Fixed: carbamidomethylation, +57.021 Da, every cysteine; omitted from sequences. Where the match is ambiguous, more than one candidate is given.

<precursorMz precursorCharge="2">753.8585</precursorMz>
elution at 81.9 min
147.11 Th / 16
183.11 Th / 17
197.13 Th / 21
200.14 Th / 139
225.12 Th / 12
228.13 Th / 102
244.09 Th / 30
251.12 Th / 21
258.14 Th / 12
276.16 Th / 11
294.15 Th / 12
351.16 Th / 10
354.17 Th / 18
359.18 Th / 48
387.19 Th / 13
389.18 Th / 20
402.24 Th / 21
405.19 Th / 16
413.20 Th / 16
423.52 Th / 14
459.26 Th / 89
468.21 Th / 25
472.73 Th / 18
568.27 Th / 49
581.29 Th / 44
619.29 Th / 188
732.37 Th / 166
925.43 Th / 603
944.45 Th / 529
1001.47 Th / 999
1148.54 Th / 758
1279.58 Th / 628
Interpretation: NIMFGPDICGPGTK (99%)
Modified residues: only the fixed ones | Formula: C65H103N17O20S2 | Calculated mass: 1505.7007 Da | Precursor error: +1.2 ppm | Intensity explained: 79% | Cleavages seen: 9 of 13 | Termini: one end was not made by the enzyme
Peak annotations:
147.11 Th / 16 "y(1)"
183.11 Th / 17 "?"
197.13 Th / 21 "?"
200.14 Th / 139 "a(2)"
225.12 Th / 12 "?"
228.13 Th / 102 "b(2)"
244.09 Th / 30 "?"
251.12 Th / 21 "?"
258.14 Th / 12 "?"
276.16 Th / 11 "?"
294.15 Th / 12 "?"
351.16 Th / 10 "?"
354.17 Th / 18 "?"
359.18 Th / 48 "b(3)"
387.19 Th / 13 "?"
389.18 Th / 20 "?"
402.24 Th / 21 "y(4)"
405.19 Th / 16 "?"
413.20 Th / 16 "?"
423.52 Th / 14 "?"
459.26 Th / 89 "y(5)"
468.21 Th / 25 "?"
472.73 Th / 18 "y(9)^2+"
568.27 Th / 49 "?"
581.29 Th / 44 "?"
619.29 Th / 188 "y(6)"
732.37 Th / 166 "y(7)"
925.43 Th / 603 "?"
944.45 Th / 529 "y(9)"
1001.47 Th / 999 "y(10)"
1148.54 Th / 758 "y(11)"
1279.58 Th / 628 "y(12)"

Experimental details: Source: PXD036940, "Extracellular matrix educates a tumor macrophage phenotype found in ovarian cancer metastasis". Sample: Homo sapiens. The study asks whether the tumor extracellular matrix directly educates tumor-associated macrophage phenotypes in ovarian cancer omental metastasis. Patient metastatic tissues were decellularized, and their ECM composition was profiled by ECM-focused proteomics; these profiles were grouped into ECM composition groups and related to disease score and immune cell counts. Monocytes were then cultured on the decellularized tissues. Experimental condition: clinical group: ovarian cancer metastasis; extract: ECM enrichment, urea solubilization, trypsin digest. The peptides result from digestion with trypsin. What were the spectra measured on? Q Exactive.